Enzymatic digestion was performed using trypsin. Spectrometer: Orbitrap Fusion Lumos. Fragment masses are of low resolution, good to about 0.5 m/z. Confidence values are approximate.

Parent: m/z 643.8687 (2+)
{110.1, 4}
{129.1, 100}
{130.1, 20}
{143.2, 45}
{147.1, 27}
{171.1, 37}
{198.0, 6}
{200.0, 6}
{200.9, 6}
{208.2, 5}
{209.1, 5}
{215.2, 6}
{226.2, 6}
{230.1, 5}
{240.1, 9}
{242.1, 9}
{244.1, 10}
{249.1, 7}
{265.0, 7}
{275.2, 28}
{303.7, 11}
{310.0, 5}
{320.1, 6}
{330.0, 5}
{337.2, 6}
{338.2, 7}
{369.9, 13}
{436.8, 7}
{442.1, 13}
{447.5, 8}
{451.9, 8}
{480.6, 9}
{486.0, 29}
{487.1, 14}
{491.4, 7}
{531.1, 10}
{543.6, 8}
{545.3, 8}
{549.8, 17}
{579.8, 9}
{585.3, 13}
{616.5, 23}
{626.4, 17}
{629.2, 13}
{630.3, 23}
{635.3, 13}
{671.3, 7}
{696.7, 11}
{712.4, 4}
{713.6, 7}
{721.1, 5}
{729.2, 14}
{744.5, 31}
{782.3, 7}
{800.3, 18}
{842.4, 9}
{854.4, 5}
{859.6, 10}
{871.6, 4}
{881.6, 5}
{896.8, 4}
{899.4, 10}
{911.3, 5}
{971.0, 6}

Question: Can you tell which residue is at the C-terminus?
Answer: It is lysine (K).

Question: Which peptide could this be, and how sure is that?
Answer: GLEQDKEVLKK (99%)

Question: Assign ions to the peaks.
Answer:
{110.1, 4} ?
{129.1, 100} y1-H2O+
{130.1, 20} ?
{143.2, 45} a2+
{147.1, 27} y1+
{171.1, 37} b2+
{198.0, 6} ?
{200.0, 6} ?
{200.9, 6} ?
{208.2, 5} ?
{209.1, 5} ?
{215.2, 6} ?
{226.2, 6} ?
{230.1, 5} ?
{240.1, 9} ?
{242.1, 9} ?
{244.1, 10} ?
{249.1, 7} ?
{265.0, 7} ?
{275.2, 28} y2+
{303.7, 11} ?
{310.0, 5} ?
{320.1, 6} ?
{330.0, 5} ?
{337.2, 6} ?
{338.2, 7} ?
{369.9, 13} ?
{436.8, 7} ?
{442.1, 13} ?
{447.5, 8} ?
{451.9, 8} ?
{480.6, 9} ?
{486.0, 29} ?
{487.1, 14} ?
{491.4, 7} ?
{531.1, 10} ?
{543.6, 8} ?
{545.3, 8} ?
{549.8, 17} ?
{579.8, 9} ?
{585.3, 13} ?
{616.5, 23} y5+
{626.4, 17} ?
{629.2, 13} ?
{630.3, 23} ?
{635.3, 13} ?
{671.3, 7} b6+
{696.7, 11} ?
{712.4, 4} ?
{713.6, 7} ?
{721.1, 5} ?
{729.2, 14} ?
{744.5, 31} y6+
{782.3, 7} b7-H2O+
{800.3, 18} b7+
{842.4, 9} ?
{854.4, 5} ?
{859.6, 10} y7+
{871.6, 4} ?
{881.6, 5} ?
{896.8, 4} ?
{899.4, 10} b8+
{911.3, 5} ?
{971.0, 6} ?

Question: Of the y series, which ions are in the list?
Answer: y1, y2, y5, y6 and y7.

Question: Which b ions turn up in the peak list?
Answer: b2, b6, b7 and b8.

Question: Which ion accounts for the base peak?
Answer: m/z 129.1 corresponds to y1-H2O+, i.e. the last residue (K), charge 1+ after loss of water.